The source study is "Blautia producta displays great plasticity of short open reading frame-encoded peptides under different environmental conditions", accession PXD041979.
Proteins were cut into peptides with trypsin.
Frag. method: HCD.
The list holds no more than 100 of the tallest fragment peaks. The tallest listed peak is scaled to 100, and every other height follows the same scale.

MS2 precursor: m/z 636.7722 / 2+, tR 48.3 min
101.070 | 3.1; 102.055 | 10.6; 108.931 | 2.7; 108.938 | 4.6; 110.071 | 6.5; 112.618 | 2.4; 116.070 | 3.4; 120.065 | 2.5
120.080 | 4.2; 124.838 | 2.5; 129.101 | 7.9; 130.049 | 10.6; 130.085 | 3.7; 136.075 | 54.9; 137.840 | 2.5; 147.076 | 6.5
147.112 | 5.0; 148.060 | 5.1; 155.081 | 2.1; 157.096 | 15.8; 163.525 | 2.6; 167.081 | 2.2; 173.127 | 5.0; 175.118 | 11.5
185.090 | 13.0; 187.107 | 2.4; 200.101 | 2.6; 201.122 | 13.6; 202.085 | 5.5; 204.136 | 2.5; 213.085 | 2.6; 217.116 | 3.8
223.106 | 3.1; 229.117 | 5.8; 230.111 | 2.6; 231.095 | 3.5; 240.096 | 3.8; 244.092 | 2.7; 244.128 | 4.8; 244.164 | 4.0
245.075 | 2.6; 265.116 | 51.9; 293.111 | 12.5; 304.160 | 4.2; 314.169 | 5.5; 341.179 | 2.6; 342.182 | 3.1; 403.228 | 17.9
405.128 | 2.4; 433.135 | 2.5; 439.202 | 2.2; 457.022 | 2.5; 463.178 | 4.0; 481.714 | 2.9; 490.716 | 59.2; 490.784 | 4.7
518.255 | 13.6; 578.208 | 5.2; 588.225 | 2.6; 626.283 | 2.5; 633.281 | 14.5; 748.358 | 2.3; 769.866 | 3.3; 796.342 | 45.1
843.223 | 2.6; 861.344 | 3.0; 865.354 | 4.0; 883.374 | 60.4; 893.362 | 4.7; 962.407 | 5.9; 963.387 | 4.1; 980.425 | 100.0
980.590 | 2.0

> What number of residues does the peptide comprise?
Number of residues: 10.

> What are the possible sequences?
YEPSYDDVER
Confidence in the match: very high

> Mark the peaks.
y1 (175.12), y2 (304.16), y3 (403.23), y4 (518.26), y5 (633.28), y6 (796.34), y7 (883.37), y8 (980.43), y8 2+ (490.72), b2 (293.11), y8-H2O (962.41), y8-H2O 2+ (481.71), a2 (265.12), PS-CO internal (157.10), PS-H2O internal (167.08), PS internal (185.09), VE-CO internal (201.12), VE internal (229.12), PSYD internal (463.18), PSYDD internal (578.21), imm(E) (102.06), imm(Y) (136.08)

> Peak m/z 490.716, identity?
The peak at m/z 490.716 is assigned to y8 2+, which represents the last 8 residues (PSYDDVER), charge 2+.